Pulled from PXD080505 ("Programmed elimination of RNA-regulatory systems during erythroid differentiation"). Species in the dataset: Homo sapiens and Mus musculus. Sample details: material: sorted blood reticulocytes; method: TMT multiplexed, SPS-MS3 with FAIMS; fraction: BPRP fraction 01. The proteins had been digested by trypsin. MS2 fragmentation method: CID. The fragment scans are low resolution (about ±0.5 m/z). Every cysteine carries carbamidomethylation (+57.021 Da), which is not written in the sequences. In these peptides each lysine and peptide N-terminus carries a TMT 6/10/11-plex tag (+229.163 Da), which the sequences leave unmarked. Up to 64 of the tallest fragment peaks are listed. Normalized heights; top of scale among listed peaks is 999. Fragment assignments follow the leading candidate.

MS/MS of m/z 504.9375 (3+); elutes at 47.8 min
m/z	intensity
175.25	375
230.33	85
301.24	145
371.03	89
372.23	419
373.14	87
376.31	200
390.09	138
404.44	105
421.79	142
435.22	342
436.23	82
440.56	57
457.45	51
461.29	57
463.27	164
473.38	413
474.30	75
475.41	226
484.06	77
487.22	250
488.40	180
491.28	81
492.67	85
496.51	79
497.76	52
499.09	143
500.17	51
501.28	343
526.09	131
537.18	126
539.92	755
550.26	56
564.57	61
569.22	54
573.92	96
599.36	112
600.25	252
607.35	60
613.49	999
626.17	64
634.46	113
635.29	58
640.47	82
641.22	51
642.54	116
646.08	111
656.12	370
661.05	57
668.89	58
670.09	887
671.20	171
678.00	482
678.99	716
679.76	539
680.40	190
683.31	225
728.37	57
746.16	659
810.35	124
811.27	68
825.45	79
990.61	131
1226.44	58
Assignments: -
Best candidate: unknown